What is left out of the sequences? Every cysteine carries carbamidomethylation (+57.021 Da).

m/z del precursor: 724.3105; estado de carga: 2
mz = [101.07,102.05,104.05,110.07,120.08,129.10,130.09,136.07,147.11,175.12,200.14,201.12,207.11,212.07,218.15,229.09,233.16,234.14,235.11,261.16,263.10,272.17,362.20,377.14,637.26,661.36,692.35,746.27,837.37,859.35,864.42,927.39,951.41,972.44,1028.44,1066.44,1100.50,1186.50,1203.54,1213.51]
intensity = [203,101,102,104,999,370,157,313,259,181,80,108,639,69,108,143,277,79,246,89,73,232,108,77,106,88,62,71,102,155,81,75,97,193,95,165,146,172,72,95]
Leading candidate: SFFDNLSCDGASK (very strong, 99%)
Molecular formula: C61H90N16O23S
Calculated mass: 1446.6085 Da
Precursor error: -1.4 ppm
Bond coverage: 8 of 12
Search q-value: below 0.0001
Protein: LSM14A mRNA processing body assembly factor b (LSM14A, A0A671XC18)
Location: 335-347
Observed mass: 1446.606 Da
Peak assignments:
  147.11 y1
  234.14 y2
  362.20 y4
  637.26 y6
  837.37 y8
  951.41 y9
  1066.44 y10
  1213.51 y11
  235.11 b2
  129.10 y1-H2O
  130.09 y1-NH3
  207.11 a2
  201.12 internal LS
  263.10 internal FD
  377.14 internal FDN
  120.08 imm F

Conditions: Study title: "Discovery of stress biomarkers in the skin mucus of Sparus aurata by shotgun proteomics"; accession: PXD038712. Biological source: Sparus aurata. The sample: material: skin mucus; treatment: hypoxia. Digestion was done with trypsin. The mass spectrometer was Q Exactive.